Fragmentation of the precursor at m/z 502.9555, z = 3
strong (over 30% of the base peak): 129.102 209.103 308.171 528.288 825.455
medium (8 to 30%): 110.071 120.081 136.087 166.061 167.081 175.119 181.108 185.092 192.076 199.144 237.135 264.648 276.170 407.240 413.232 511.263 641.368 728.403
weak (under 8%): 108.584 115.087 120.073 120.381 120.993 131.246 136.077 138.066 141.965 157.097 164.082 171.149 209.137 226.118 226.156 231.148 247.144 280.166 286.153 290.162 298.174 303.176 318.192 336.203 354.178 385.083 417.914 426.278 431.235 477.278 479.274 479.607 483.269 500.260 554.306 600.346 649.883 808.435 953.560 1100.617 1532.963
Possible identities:
1. AHVVFKPSLPQQR: 0.99
Theoretical neutral mass: 1505.8467 Da
Precursor error: -1.3 ppm
Intensity explained: 76%
Cleavages seen: 12 of 12
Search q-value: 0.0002
Species: Salmo salar
Observed mass: 1505.845 Da
Fragment assignments: imm. H at 110.071; imm. F at 120.081; int(PS-28) at 157.097; int(PS-18) at 167.081; int(VV-28) at 171.149; y1 at 175.119; a2 at 181.108; int(PS) at 185.092; int(VV) at 199.144; b2 at 209.103; int(HV-28) at 209.137; int(PQ) at 226.118; int(KP) at 226.156; int(HV) at 237.135; int(VF) at 247.144; y4(2+) at 264.648; int(FK) at 276.170; int(PSL-18) at 280.166; y2-17 at 286.153; b3-18 at 290.162; int(PSL) at 298.174; y2 at 303.176; b3 at 308.171; int(HVV) at 336.203; int(PQQ) at 354.178; b4 at 407.240; y7(2+) at 413.232; y3 at 431.235; y8(2+) at 477.278; y12(3+) at 479.274; y12(3+)+i at 479.607; int(HVVF) at 483.269; y4-17 at 511.263; y4 at 528.288; b5 at 554.306; y10(2+) at 600.346; y5 at 641.368; y11(2+) at 649.883; y6 at 728.403; y7-17 at 808.435; y7 at 825.455; y8 at 953.560; y9 at 1100.617

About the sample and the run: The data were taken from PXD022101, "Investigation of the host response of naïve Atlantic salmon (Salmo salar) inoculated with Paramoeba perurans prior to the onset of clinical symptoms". The sample derives from Salmo salar. The sample: material: blood serum. enzyme=trypsin. Instrument: Q Exactive, HCD.